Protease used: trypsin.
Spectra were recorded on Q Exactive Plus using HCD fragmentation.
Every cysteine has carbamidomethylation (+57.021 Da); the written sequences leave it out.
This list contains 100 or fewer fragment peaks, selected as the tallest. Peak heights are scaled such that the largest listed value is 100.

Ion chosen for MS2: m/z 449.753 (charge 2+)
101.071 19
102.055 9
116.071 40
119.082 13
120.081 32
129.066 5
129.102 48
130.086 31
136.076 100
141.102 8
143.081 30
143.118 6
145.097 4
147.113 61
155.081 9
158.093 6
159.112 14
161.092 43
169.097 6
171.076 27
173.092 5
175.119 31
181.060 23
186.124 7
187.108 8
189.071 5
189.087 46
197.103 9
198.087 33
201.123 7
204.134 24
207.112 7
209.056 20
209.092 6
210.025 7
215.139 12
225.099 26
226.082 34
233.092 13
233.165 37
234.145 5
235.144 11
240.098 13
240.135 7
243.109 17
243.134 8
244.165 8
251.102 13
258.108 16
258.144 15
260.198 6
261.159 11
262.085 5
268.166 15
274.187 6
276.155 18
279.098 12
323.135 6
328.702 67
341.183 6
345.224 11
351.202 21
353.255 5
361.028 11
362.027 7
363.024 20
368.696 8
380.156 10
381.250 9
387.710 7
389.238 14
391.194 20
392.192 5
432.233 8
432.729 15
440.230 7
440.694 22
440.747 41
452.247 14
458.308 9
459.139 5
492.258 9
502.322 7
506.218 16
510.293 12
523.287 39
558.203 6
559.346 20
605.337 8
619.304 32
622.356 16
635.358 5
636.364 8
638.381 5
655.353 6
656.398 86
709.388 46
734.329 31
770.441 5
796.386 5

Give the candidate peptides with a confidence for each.
QNPGLLEK
Match probability: 0.99

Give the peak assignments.
* 101.071 = a1
* 102.055 = E immonium
* 129.102 = y1-18
* 130.086 = y1-17
* 147.113 = y1
* 225.099 = b2-18
* 226.082 = b2-17
* 243.109 = b2
* 258.144 = y2-18
* 268.166 = int. PGL
* 276.155 = y2
* 323.135 = b3-17
* 328.702 = y6^2
* 380.156 = b4-17
* 381.250 = int. PGLL
* 389.238 = y3
* 440.747 = p-18^2
* 492.258 = b5-18
* 502.322 = y4
* 510.293 = int. PGLLE
* 559.346 = y5
* 605.337 = b6-18
* 638.381 = y6-18
* 656.398 = y6
* 770.441 = y7

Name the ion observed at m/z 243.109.
You are looking at b2 at m/z 243.109, which corresponds to the first 2 residues (QN), charge 1+.

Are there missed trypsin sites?
There are none.